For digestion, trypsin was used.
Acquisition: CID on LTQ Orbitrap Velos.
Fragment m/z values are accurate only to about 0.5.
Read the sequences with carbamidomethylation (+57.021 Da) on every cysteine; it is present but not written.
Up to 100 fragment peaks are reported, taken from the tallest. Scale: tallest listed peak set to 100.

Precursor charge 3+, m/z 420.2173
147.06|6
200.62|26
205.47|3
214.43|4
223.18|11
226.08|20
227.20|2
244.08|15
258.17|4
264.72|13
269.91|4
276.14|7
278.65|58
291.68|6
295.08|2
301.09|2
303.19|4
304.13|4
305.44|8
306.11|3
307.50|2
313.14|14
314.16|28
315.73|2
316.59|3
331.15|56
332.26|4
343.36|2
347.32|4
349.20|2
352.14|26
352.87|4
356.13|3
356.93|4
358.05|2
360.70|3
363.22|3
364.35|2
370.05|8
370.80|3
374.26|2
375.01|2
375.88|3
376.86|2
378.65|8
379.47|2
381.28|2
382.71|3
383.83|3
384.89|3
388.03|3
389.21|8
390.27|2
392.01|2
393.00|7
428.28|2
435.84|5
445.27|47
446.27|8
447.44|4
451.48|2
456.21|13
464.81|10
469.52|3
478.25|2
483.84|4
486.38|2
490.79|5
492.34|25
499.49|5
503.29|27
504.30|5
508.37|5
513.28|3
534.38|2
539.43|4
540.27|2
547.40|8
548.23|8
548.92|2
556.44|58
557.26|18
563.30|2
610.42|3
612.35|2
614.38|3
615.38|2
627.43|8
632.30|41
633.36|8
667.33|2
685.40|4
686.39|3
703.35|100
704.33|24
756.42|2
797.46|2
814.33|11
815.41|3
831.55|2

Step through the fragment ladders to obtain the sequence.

A precursor at m/z 420.2173 with charge 3+ means a neutral mass of 1257.630 Da.

We read the y series from the C-terminus, starting from water plus a proton (19.018):
y1 147.06: +128.04 = K/Q
y2 276.14: +129.08 = E
y3 389.21: +113.07 = L/I
y4 503.29: +114.08 = N
y5 632.30: +129.01 = E
y6 703.35: +71.05 = A
From the last y ion to the whole peptide (MH+): 555.29 = an open gap

In the b series, reading runs from the N-terminus and begins at a proton (1.007):
b2 244.08: +243.07 = maybe D + K/Q, or E + N, or G + W, or R + S; order not shown
b3 331.15: +87.07 = S
b4 428.28: +97.13 = P
b6 627.43: +199.15 = maybe A + K/Q; order not shown

Given the precursor mass, the b ion at 428.28 and the y ion at 703.35 break bonds that are 128.01 apart: K/Q

That gives (243.07 Da)SP(K/Q)AENLE(K/Q); these steps do not settle the rest. L is written for L/I.

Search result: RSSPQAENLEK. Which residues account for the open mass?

243.07: RS, 243.133 by calculation
Total: 1257.631 Da calculated, 1257.630 Da from the precursor.

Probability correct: 0.99
Peak assignments: 147.06 = y1, 226.08 = b2-H2O, 244.08 = b2, 258.17 = y2-H2O, 276.14 = y2, 278.65 = b5++, 303.19 = a3, 313.14 = b3-H2O, 314.16 = b6++ or b3-NH3, 331.15 = b3, 352.14 = y6++, 389.21 = y3, 390.27 = y3 isotope, 428.28 = b4, 456.21 = y8-NH3++ or y8-H2O++, 464.81 = y8++, 492.34 = b9++, 503.29 = y4, 504.30 = y4 isotope, 556.44 = b5 or b10++, 627.43 = b6, 632.30 = y5, 633.36 = y5 isotope, 703.35 = y6, 704.33 = y6 isotope